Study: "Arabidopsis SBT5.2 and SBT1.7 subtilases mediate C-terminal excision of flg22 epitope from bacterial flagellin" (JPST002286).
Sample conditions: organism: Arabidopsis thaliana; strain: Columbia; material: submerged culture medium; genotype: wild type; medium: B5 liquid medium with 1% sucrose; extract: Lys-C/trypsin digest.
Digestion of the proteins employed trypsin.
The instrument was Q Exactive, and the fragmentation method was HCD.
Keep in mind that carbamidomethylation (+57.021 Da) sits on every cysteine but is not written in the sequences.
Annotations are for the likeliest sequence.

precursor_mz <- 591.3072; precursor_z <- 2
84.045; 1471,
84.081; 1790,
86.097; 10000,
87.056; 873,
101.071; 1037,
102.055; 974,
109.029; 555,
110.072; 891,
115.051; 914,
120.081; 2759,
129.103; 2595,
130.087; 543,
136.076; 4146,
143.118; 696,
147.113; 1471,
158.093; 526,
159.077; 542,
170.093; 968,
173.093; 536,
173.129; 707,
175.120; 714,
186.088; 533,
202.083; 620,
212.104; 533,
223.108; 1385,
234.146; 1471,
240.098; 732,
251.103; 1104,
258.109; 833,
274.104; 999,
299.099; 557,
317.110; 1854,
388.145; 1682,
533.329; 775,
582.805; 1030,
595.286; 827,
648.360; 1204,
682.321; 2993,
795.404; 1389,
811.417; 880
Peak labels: y1 +K at 147.113; y2 +S at 234.146; y5 +SLV at 533.329; y6 +D at 648.360; y7 +Y at 811.417; b2 +QE at 258.109; y1-H2O at 129.103; y1-NH3 at 130.087; b2-H2O at 240.098; a1 at 101.071; imm. E-H2O at 84.045; imm. K-NH3 at 84.081; imm. L/I at 86.097; imm. E at 102.055; imm. Y at 136.076
Candidate: QELYDSLVSK
Chance of being right: 99%
Alternative assignments: none in contention
Mods: none | Chemical formula: C52H84N12O19 | Monoisotopic mass: 1180.5976 Da | Explained intensity: 53% | Cleavages seen: 6 of 9 | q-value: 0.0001 | Precursor neutral mass: 1180.600 Da | Order taken from the database: Q1-E2, S6-V8